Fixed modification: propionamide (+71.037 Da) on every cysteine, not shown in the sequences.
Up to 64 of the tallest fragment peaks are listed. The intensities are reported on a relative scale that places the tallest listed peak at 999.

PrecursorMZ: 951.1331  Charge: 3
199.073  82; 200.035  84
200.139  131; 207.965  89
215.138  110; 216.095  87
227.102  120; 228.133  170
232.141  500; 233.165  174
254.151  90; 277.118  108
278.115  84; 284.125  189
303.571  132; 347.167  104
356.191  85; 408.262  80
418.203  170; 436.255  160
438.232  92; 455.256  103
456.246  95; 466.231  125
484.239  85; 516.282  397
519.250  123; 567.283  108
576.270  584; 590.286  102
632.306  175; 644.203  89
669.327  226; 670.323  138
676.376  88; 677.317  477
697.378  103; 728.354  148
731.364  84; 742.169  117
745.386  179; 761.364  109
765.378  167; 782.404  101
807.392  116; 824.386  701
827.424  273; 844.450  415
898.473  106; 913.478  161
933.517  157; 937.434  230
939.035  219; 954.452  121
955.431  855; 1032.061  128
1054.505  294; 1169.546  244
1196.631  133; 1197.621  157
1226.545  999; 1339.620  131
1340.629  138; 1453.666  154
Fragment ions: 1226.545 is y12, 955.431 is y9, 824.386 is y8, 576.270 is y6, 232.141 is y2, 677.317 is y7, 844.450 is b7, 1054.505 is y10, 827.424 is b7-NH3, 1169.546 is y11, 937.434 is y9-H2O, 284.125 is int. GPE, 745.386 is b6, 632.306 is b5, 233.165 is a2, 418.203 is y4, 228.133 is int. NI, 1453.666 is y14, 728.354 is b6-NH3, 670.323 is y13++, 1340.629 is y13 iso1, 200.139 is int. NI-CO, 1339.620 is y13, 519.250 is y5, 227.102 is int. PE, 277.118 is int. FE, 347.167 is y3, 254.151 is int. VGP, 356.191 is int. NQL
Putative peptide: LFENQLVGPESIANIGDVMFTGTADGR [high, 99%]
Precursor mass error: -2.9 ppm
Intensity explained: 65%
Cleavages seen: 16 of 26
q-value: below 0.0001
Observed mass: 2850.377 Da
Order not fixed by the main ion series: L1-Q5, G8-A13, G26-R27

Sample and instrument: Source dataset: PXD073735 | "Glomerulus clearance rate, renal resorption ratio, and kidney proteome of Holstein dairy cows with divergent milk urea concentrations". Organism: Bos taurus. Proteins were proteolysed with trypsin. Tandem mass spectra were obtained on Q Exactive HF.